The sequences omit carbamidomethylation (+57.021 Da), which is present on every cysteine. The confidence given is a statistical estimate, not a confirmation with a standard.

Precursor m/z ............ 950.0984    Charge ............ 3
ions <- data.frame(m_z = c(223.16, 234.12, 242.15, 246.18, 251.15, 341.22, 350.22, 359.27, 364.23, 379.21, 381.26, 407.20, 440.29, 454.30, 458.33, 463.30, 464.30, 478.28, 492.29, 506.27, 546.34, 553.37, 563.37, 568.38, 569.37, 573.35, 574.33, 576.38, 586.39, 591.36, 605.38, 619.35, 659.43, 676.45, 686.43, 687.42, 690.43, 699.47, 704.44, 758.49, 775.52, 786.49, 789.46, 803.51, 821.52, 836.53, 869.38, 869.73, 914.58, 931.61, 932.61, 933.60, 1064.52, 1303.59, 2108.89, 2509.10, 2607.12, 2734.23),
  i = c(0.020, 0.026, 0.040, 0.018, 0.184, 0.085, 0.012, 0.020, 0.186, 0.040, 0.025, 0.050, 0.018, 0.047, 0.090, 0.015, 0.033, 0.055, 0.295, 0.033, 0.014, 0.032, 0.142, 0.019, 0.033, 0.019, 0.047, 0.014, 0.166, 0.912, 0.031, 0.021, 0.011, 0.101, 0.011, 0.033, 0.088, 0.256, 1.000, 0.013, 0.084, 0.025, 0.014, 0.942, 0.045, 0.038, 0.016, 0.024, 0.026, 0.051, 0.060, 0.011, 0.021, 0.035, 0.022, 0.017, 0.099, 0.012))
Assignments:
- b5-H2O, 379.21
- y22++, 1303.59
- y17, 2108.89
- y9, 1064.52
- y21, 2509.10
- y7, 789.46
- y23, 2734.23
Assignment: GGKPGETICQCSKDEHCDLILMGSR (prob. 0.90)
Mods: only the fixed ones
Monoisotopic mass: 2847.2772 Da
Precursor error: -1.3 ppm
Intensity explained: 3%
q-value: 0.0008
Protein: UspA domain-containing protein (NEMVEDRAFT_v1g236573, A7RRQ2)
Residues: 100-124
Taxon: Nematostella vectensis
Order not fixed by the main ion series: G5-I8, C9-H16, C17-D18, L19-R25

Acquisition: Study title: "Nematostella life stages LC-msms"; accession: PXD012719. The sample was sourced from Nematostella vectensis. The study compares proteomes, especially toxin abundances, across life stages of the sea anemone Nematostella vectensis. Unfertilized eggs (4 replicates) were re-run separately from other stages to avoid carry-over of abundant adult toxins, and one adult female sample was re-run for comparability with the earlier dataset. Digestion protease: trypsin. Instrument used: Q Exactive. These are deconvoluted peaks, so an ion of higher charge, the precursor included, can appear at its 1+ m/z.